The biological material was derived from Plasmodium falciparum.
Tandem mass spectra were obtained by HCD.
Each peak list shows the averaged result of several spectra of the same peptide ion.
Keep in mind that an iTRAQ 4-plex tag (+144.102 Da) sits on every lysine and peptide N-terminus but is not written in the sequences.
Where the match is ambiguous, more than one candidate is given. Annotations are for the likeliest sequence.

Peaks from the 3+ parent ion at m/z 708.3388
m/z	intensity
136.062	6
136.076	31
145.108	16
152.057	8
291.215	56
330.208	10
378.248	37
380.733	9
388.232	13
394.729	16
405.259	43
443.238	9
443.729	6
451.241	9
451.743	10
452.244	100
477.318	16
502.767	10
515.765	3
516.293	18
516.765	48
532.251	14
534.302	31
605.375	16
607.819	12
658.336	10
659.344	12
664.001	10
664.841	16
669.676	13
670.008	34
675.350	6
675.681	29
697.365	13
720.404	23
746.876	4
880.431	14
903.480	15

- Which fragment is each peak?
  m/z 291.215: y1 +K
m/z 405.259: y2 +N
m/z 534.302: y3 +E
m/z 697.365: y4 +Y
m/z 330.208: b3++ +KQN
m/z 394.729: b4++ +E
m/z 903.480: b5 +D
m/z 452.244: b5++
m/z 516.765: b6++ +E
m/z 388.232: y2-NH3
m/z 516.293: y3-H2O
m/z 880.431: y6-H3PO4
m/z 443.238: b5-H2O++
m/z 443.729: b5-NH3++
m/z 607.819: b8-H3PO4++
m/z 664.841: b9-H3PO4++
m/z 675.681: parent-H3PO4+++
m/z 136.076: Y immonium
m/z 145.108: intact tag

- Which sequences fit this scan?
  KQNEDEIS[+79.9663]NYENK
Conf.: 0.99

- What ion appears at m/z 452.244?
  Ion b5++ is the peak at m/z 452.244: the first 5 residues (KQNED), charge 2+.